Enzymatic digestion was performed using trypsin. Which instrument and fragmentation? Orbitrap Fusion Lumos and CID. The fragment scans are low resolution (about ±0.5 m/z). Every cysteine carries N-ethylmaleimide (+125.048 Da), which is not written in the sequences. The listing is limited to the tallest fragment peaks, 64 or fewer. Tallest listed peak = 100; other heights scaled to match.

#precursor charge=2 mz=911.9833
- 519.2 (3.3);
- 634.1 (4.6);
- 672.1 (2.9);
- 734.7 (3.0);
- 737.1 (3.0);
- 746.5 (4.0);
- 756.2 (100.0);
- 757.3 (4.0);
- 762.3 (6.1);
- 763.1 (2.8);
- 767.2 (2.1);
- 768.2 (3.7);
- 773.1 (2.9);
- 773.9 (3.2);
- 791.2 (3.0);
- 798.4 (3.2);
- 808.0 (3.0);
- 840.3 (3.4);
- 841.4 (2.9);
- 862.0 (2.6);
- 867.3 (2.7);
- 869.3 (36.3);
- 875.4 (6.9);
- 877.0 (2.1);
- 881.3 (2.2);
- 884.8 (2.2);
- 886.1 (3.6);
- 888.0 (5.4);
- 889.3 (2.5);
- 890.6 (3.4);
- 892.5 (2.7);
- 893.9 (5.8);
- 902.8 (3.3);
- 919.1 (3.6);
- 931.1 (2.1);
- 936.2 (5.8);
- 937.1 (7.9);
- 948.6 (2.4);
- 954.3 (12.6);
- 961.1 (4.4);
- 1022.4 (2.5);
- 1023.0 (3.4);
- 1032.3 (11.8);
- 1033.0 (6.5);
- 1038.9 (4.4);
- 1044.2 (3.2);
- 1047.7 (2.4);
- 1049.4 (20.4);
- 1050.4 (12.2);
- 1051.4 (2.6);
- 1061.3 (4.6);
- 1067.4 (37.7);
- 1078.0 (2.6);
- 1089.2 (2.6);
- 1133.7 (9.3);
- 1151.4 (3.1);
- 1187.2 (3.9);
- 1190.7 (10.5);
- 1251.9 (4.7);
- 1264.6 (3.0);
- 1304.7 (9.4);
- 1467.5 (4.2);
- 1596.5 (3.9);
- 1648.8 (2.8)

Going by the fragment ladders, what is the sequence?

Precursor neutral mass is 1821.952 Da (m/z 911.9833, charge state 2+).

y series, C-terminal residue first, counted from water plus a proton (19.018):
y? 756.2: +737.2 = an open gap
y? 869.3: +113.1 = L/I
y? 1032.3: +163.0 = Y
y? 1133.7: +101.4 = T
y? 1190.7: +57.0 = G
y? 1304.7: +114.0 = N
y? 1467.5: +162.8 = Y
y? 1596.5: +129.0 = E
From the end of the y ladder to the whole peptide (MH+): 226.5 = perhaps E + P, or L/I + L/I (order unknown)

With a proton (1.007) as the starting point, the b ladder from the N-terminus reads:
b? 519.2: +518.2 = an open gap
b? 791.2: +272.0 = an open gap
b? 954.3: +163.1 = Y
b? 1067.4: +113.1 = L/I
b? 1648.8: +581.4 = an open gap
From the final b ion to the full peptide (MH+, water subtracted): 156.1 = R

These singly charged ions give only part of the sequence: [226.5 Da]EYNGTYL[581.4 Da]R. Mass does not tell L from I, so L stands for either.

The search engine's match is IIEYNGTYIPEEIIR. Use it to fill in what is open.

The gap of 226.5 is II, calculated 226.168.
The gap of 581.4 is PEEII, calculated 581.306.
The whole peptide comes to 1821.951 Da, against 1821.952 measured.

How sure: confident
Fragment ions: 519.2 -> b4, 672.1 -> b6-H2O, 756.2 -> y6, 757.3 -> y6 isotope, 791.2 -> b7, 869.3 -> y7, 954.3 -> b8, 1032.3 -> y8, 1049.4 -> b9-H2O, 1067.4 -> b9, 1133.7 -> y9, 1190.7 -> y10, 1304.7 -> y11, 1467.5 -> y12, 1596.5 -> y13, 1648.8 -> b14